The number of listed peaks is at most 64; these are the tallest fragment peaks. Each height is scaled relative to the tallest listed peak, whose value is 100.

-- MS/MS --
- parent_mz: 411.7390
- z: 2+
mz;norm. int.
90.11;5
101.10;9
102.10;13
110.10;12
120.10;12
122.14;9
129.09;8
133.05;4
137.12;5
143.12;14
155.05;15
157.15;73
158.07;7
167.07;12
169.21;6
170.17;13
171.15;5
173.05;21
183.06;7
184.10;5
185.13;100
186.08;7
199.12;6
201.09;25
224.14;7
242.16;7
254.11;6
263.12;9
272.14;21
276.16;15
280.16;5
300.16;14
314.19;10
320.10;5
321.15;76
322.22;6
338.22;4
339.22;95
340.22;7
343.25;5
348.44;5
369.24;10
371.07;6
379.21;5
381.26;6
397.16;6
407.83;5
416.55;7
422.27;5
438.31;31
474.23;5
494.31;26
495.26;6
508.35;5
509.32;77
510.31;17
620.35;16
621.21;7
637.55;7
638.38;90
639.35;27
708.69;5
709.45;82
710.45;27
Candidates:
* IAEAVPGR(+10): almost certain
Modified residues: a heavy SILAC label on R8 | Elemental formula: C29[13C]6H61N7[15N]4O11 | Calculated monoisotopic mass: 821.4635 Da | Matched intensity: 64% | Bond coverage: 6 of 7 | Species: Homo sapiens | Observed mass: 821.463 Da
Ions assigned: 157.15 a(2) | 167.07 b(2)-H2O or y(1)-H2O | 185.13 y(1) or b(2) | 224.14 y(2)-H2O | 242.16 y(2) | 314.19 b(3) | 321.15 y(3)-H2O | 339.22 y(3) | 438.31 y(4) | 509.32 y(5) | 510.31 y(5) isotope | 620.35 b(7)-H2O or y(6)-H2O | 638.38 y(6) | 639.35 y(6) isotope | 709.45 y(7) | 710.45 y(7) isotope

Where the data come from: The sample was taken from Homo sapiens. The peptides were measured on Orbitrap Fusion. Fragments were measured at unit resolution, so match them within 0.5 m/z.